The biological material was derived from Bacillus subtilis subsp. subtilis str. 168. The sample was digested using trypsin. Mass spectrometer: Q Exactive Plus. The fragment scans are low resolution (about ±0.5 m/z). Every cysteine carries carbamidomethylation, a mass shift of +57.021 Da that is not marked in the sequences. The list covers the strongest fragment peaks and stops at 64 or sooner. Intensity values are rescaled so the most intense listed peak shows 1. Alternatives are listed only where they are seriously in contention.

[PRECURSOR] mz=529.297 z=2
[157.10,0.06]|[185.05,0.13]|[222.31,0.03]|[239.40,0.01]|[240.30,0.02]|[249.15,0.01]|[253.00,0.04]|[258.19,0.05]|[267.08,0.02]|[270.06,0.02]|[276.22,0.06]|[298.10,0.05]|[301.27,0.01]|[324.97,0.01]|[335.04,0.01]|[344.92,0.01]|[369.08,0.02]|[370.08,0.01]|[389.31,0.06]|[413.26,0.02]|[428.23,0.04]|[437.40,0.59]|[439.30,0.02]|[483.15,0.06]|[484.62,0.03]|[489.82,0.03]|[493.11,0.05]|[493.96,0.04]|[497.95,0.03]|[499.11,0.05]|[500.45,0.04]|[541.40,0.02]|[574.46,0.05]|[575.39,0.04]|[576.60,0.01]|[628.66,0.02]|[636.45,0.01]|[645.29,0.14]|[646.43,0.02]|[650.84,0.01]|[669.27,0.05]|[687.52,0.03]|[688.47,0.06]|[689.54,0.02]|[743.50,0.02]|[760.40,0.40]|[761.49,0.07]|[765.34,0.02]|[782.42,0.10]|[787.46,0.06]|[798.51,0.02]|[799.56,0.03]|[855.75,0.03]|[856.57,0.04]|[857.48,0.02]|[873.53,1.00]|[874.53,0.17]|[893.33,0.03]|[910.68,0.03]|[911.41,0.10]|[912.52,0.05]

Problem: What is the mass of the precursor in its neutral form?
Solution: Result 1056.579 Da; calc: (m/z − 1.00728) × 2.

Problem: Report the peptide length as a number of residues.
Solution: A total of 9 residues.

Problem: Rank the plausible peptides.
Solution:
  AILDQQLEK	0.99

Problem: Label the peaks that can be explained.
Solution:
a(2) 157.10
b(2) 185.05
y(2)-H2O 258.19
y(2) 276.22
b(3) 298.10
y(3) 389.31
b(4) 413.26
y(7)^2+ 437.40
b(5) 541.40
y(5) 645.29
y(5) M+1 646.43
b(6) 669.27
y(6) 760.40
y(6) M+1 761.49
b(7) 782.42
y(7) 873.53
y(7) M+1 874.53
b(8) 911.41
b(8) M+1 912.52

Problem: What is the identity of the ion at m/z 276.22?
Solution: mz=276.22; ion=y(2); description=the last 2 residues (EK), charge 1+

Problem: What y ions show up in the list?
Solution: y2, y3, y5, y6 and y7.

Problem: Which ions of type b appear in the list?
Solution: b2, b3, b4, b5, b6, b7 and b8.

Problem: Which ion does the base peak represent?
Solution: Peak at m/z 873.53, assigned y(7): the last 7 residues (LDQQLEK), charge 1+.